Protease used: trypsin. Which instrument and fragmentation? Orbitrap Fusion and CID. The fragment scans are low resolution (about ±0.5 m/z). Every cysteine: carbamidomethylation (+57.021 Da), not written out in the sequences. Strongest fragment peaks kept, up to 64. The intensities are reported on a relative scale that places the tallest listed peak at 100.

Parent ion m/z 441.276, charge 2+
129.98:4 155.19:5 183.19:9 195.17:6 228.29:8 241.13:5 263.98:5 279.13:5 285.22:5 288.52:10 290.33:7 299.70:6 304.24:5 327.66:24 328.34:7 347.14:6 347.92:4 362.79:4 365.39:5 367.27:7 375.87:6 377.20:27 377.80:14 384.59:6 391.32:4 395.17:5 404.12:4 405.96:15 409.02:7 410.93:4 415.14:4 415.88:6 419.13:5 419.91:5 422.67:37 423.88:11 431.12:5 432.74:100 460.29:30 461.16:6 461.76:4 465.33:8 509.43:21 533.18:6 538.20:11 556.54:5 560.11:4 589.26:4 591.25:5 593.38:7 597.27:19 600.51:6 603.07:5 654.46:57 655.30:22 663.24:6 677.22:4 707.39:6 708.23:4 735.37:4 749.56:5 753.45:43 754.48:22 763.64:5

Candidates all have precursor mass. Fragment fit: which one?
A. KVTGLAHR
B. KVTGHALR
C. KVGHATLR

Candidate C. Matched b and y ions: 7 for A, 7 for B and 11 for C.

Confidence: near certain
Peak labels: 460.29 y4, 597.27 y5, 654.46 y6, 327.66 y6++, 753.45 y7, 377.20 y7++, 228.29 b2, 285.22 b3, 707.39 b7, 465.33 a5, 432.74 prec-H2O++, 461.16 y4 iso1, 655.30 y6 iso1, 708.23 b7 iso1, 754.48 y7 iso1